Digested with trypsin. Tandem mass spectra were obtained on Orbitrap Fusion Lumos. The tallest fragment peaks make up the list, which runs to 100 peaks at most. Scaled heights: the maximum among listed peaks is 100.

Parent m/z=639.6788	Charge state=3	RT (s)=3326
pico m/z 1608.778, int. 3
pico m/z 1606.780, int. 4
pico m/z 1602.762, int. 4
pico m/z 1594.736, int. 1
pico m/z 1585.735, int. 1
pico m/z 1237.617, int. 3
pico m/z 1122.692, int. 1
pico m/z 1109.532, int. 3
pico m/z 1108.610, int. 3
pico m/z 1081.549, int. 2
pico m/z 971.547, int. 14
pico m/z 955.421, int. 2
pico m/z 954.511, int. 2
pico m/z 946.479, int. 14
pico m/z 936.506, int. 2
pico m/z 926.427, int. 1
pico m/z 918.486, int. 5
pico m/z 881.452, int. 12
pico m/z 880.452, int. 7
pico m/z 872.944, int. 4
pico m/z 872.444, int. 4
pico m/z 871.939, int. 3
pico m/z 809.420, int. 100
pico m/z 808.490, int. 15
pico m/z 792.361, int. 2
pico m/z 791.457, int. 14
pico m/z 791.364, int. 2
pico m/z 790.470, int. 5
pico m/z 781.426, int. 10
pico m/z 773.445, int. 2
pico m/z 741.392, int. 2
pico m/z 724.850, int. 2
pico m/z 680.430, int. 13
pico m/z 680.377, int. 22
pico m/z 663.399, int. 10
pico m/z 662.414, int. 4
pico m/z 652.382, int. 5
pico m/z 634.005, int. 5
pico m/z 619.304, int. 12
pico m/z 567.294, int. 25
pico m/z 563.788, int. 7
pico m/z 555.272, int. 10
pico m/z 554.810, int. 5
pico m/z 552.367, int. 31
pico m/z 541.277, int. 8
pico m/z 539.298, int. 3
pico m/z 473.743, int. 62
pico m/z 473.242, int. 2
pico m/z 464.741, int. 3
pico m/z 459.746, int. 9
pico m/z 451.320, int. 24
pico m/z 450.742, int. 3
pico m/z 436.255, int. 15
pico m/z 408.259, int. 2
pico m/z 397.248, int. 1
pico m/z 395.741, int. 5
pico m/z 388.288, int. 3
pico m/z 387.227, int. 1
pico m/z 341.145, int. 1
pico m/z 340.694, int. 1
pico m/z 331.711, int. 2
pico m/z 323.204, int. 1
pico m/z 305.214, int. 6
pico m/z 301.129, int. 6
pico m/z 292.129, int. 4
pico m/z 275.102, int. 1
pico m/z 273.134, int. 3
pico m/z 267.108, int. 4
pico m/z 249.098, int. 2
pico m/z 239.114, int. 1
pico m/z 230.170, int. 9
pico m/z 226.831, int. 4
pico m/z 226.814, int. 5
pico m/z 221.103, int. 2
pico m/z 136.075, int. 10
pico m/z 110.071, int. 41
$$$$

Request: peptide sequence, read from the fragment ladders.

The precursor has m/z 639.6788 and charge 3+, which gives a neutral mass of 1916.015 Da.

The y ions, taken from the C-terminus, build up from water plus a proton (19.018):
y1 451.320: +432.302 = K(+304.21)
y2 552.367: +101.047 = T
y3 680.430: +128.063 = Q
y4 808.490: +128.060 = Q
y5 971.547: +163.057 = Y
y6 1108.610: +137.063 = H
The gap from the last y ion to the whole peptide (MH+) is 808.41, which corresponds to a gap, not read here

b ladder, read from the N-terminal end, beginning with a proton (1.007):
b1 436.255: +435.248 = M with the terminal +304.21
b2 567.294: +131.039 = M
b3 680.377: +113.083 = L/I
b4 809.420: +129.043 = E
b5 946.479: +137.059 = H
b6 1109.532: +163.053 = Y

The matched sequence, (tmtpro)-MMLEHYQQTK(tmtpro), has a theoretical mass of 1916.015 Da. The ladders do not distinguish L from I.

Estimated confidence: confident
Identified fragments: 451.320 -> y1; 552.367 -> y2; 680.430 -> y3; 808.490 -> y4; 971.547 -> y5; 1108.610 -> y6; 554.810 -> y6 2+; 741.392 -> y9 2+; 436.255 -> b1; 567.294 -> b2; 680.377 -> b3; 809.420 -> b4; 946.479 -> b5; 473.743 -> b5 2+; 1109.532 -> b6; 555.272 -> b6 2+; 619.304 -> b7 2+; 662.414 -> y3-H2O; 663.399 -> y3-NH3; 331.711 -> y3-H2O 2+; 790.470 -> y4-H2O; 791.457 -> y4-NH3; 395.741 -> y4-H2O 2+; 954.511 -> y5-NH3; 464.741 -> b5-H2O 2+; 724.850 -> b9-H2O 2+; 408.259 -> a1; 539.298 -> a2; 652.382 -> a3; 781.426 -> a4; 918.486 -> a5; 1081.549 -> a6; 634.005 -> precursor-NH3 3+; 239.114 -> internal EH-CO; 249.098 -> internal EH-H2O; 267.108 -> internal EH; 273.134 -> internal HY-CO; 292.129 -> internal YQ; 301.129 -> internal HY; 110.071 -> imm H; 136.075 -> imm Y; 305.214 -> tag ion